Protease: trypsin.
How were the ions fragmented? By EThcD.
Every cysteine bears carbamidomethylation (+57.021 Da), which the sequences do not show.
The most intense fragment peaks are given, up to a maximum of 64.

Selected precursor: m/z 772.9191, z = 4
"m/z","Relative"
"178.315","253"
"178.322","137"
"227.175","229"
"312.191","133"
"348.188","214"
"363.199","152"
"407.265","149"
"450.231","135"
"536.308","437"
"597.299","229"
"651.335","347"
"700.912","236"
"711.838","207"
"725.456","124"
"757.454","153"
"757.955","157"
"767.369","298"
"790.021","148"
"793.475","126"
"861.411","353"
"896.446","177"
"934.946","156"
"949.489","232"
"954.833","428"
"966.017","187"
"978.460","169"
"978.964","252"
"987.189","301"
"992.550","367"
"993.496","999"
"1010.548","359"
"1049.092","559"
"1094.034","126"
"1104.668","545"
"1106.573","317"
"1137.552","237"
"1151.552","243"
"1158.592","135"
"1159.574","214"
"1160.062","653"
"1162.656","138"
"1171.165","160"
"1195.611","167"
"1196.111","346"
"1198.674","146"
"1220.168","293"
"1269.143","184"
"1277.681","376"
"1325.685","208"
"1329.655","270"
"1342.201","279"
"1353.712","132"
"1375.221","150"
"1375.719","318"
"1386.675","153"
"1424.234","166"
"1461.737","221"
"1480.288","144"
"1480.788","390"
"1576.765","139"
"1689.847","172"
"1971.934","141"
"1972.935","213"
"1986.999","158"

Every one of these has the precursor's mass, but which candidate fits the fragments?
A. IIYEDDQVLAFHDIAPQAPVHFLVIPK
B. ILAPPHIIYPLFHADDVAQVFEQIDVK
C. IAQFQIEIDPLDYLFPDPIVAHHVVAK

Which one? A, IIYEDDQVLAFHDIAPQAPVHFLVIPK.

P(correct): 99%
Matched peaks: y25^3 = 954.83; z10 = 1104.67; z13^2 = 700.91; z14^2 = 757.45; z18^2 = 992.55; z19^2 = 1049.09; z21^2 = 1162.66; z22^2 = 1220.17; z23^2 = 1277.68; z24^2 = 1342.20; z25^3 = 949.49; b2 = 227.18; c3 = 407.27; c4 = 536.31; c5 = 651.34; c8 = 993.50; c9 = 1106.57; c12 = 1461.74; c13 = 1576.77; c14 = 1689.85; c21^2 = 1195.61; c22^2 = 1269.14; c23^2 = 1325.69; c24^2 = 1375.22; c26^2 = 1480.29; c26^3 = 987.19; z14^2 isotope = 757.96; c21^2 isotope = 1196.11; c24^2 isotope = 1375.72; c26^2 isotope = 1480.79
Another precursor seems to contribute: DNPIQHLTM[Oxidation]EQVDAIFSSTR (3+, m/z 773.37): y3 = 363.20; y4 = 450.23; y5 = 597.30; y8 = 896.45